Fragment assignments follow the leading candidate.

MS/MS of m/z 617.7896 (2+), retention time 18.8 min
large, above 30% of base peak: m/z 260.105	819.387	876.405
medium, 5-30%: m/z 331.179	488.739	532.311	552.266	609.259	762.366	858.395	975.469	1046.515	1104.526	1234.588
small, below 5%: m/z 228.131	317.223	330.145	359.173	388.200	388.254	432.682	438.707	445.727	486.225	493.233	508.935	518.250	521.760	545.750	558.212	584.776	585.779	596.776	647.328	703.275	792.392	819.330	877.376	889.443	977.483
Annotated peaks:
ion	m/z
b3	260.105
y3	317.223
a4	331.179
b4	359.173
y4	388.254
y10^2	438.707
y6	532.311
y13^2	552.266
y7	647.328
b8	703.275
y8	762.366
y9	819.387
y10-H2O	858.395
y10	876.405
y11	975.469
y12	1046.515
Rank 1: MGAVGGDDSGAGLK - near certain
PTMs: none
Theoretical neutral mass: 1233.5660 Da
Explained intensity: 70%
From protein: Ribokinase (rbsK, A0A0H3C8D6)
Organism: Caulobacter vibrioides
Measured neutral mass: 1233.565 Da
Peptide ends: one end was not made by the enzyme
Order not shown by the fragments: S9-G10, G12-K14

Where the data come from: Organism of origin: Caulobacter vibrioides NA1000. Recorded for this sample: strain: NA1000; medium: PYE. Proteolysis: trypsin. The mass spectrometer used for acquisition was timsTOF Pro.